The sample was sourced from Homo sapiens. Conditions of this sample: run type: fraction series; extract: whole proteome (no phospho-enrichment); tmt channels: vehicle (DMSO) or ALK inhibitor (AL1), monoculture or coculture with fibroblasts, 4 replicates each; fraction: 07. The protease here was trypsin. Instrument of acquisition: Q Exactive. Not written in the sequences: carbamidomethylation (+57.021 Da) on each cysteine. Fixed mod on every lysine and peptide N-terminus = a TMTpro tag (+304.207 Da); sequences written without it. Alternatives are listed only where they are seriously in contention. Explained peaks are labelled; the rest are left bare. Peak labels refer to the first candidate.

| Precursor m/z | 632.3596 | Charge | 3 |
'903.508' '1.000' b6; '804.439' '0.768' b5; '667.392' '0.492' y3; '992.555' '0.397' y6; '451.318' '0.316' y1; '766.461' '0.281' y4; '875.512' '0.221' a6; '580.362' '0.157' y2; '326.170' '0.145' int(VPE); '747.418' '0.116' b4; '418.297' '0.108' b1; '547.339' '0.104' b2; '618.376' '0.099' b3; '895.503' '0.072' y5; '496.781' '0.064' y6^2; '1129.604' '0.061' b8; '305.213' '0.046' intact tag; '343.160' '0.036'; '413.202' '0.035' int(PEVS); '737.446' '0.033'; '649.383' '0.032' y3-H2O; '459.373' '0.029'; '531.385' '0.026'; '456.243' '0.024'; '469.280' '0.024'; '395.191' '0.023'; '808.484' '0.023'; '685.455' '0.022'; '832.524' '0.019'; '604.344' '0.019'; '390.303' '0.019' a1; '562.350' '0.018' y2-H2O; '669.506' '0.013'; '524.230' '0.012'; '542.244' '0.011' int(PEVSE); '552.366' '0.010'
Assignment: LEAEGVPEVSEK (secure)
Modified residues: only the fixed ones
Mass error: +1.3 ppm
Matched intensity: 94%
Backbone bonds with an ion: 11 of 11
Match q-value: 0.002
Order taken from the database: none